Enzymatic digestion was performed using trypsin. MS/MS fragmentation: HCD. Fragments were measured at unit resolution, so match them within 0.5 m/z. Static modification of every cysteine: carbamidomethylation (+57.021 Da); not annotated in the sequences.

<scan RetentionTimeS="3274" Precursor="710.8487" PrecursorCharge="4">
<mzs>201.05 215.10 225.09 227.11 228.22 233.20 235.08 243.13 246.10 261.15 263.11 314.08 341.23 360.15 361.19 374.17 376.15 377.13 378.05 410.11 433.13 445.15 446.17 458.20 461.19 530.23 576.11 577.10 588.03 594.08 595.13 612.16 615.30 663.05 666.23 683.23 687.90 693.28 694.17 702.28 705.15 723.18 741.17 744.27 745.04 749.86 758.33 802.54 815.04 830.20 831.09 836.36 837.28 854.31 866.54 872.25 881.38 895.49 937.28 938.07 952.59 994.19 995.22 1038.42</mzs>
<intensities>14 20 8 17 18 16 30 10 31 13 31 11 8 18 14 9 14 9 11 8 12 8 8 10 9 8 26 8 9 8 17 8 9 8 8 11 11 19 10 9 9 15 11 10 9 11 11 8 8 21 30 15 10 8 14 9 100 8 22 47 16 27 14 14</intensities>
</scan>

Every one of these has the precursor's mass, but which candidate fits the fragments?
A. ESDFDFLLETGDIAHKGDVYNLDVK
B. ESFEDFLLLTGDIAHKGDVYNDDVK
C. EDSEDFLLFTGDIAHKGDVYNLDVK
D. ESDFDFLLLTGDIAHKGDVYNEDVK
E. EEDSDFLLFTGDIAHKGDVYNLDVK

Candidate D: ESDFDFLLLTGDIAHKGDVYNEDVK.

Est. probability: 0.99
Fragment ions:
881.38 → y16²⁺
246.10 → y2
994.19 → y18²⁺
576.11 → b5-H2O
937.28 → y17²⁺
228.22 → y2-H2O
723.18 → b6-H2O
836.36 → b7-H2O
866.54 → y7
1038.42 → y9
314.08 → b3-H2O
687.90 → y12²⁺
741.17 → b6
837.28 → b7-H2O+i
461.19 → b4-H2O
594.08 → b5
577.10 → b5-H2O+i
854.31 → b7